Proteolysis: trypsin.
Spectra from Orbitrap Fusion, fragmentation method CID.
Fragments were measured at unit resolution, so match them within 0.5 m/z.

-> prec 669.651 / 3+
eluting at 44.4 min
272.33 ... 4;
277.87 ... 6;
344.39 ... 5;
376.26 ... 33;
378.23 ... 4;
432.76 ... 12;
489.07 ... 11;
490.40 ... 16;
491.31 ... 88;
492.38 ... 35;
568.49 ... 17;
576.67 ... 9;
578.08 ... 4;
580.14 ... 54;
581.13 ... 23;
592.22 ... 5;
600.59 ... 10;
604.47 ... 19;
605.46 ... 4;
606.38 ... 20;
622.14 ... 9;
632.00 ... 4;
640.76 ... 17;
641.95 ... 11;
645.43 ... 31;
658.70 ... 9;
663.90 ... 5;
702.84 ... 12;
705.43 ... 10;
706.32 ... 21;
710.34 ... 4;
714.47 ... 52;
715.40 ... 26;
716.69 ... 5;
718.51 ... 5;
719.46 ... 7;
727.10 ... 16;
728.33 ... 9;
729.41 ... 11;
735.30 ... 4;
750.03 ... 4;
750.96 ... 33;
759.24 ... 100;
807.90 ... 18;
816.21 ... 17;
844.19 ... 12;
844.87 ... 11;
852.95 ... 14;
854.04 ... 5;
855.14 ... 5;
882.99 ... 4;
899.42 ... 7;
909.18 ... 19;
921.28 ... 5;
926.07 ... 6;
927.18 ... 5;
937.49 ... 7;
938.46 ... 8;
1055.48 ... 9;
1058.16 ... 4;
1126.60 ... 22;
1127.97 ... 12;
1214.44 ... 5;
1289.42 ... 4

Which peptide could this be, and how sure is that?
[Acetyl]-MENYFQAEAYNLDK[TMT6plex] (confidence 0.99)

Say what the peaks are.
376.26 [y1]; 491.31 [y2]; 492.38 [y2 M+1]; 576.67 [y8 2+]; 580.14 [b4]; 581.13 [b4 M+1]; 604.47 [y3]; 605.46 [y3 M+1]; 632.00 [y9-H2O 2+]; 640.76 [y9 2+]; 645.43 [b10 2+]; 663.90 [precursor-H2O 3+]; 705.43 [y10-H2O 2+]; 710.34 [b5-NH3]; 714.47 [y10 2+]; 718.51 [y4]; 727.10 [b5]; 750.03 [b12-H2O 2+]; 759.24 [b12 2+]; 816.21 [b13 2+]; 852.95 [y12 2+]; 1055.48 [b8]; 1126.60 [b9]; 1289.42 [b10]

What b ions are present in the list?
b4, b5, b8, b9, b10, b12 and b13.

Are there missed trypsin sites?
No missed sites.

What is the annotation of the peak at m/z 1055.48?
That's b8 at m/z 1055.48, in other words the first 8 residues (MENYFQAE), charge 1+.